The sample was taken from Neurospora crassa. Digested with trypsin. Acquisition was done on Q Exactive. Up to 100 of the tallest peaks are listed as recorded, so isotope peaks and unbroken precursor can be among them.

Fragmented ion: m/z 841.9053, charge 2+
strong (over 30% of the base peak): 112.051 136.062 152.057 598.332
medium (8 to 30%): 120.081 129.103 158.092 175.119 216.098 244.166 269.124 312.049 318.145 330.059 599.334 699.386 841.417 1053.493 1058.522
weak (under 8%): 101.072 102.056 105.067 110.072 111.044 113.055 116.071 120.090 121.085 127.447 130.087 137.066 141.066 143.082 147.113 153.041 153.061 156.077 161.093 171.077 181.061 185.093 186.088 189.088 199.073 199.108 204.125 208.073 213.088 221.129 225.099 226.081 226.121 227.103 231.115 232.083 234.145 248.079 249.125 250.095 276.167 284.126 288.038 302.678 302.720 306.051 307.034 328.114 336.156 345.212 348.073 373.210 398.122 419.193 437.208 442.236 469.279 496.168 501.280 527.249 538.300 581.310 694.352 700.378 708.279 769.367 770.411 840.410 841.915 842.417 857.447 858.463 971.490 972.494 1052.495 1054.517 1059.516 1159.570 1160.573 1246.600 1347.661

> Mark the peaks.
- y1, 175.119
- y2, 276.167
- y4, 501.280
- y5, 598.332
- y6, 699.386
- y7, 770.411
- y8, 857.447
- y9, 971.490
- y10, 1058.522
- y11, 1159.570
- y12, 1246.600
- y13, 1347.661
- b2, 189.088
- b3, 336.156
- b4, 437.208
- y1-NH3, 158.092
- y5-NH3, 581.310
- b2-H2O, 171.077
- b3-H2O, 318.145
- b4-H2O, 419.193
- a2, 161.093
- Q immonium, 101.072
- F immonium, 120.081
- F immonium iso1, 121.085
- y5 iso1, 599.334
- y9 iso1, 972.494
- y10 iso1, 1059.516
- y11 iso1, 1160.573

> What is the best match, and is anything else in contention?
STFTSTSNSATPPQTR
Match confidence: 99%

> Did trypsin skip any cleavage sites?
No missed cleavages.

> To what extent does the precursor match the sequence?
Against the calculated m/z of 841.9026, the error is +3.2 ppm.

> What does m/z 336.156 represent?
The signal at m/z 336.156 corresponds to b3, namely the first 3 residues (STF), charge 1+.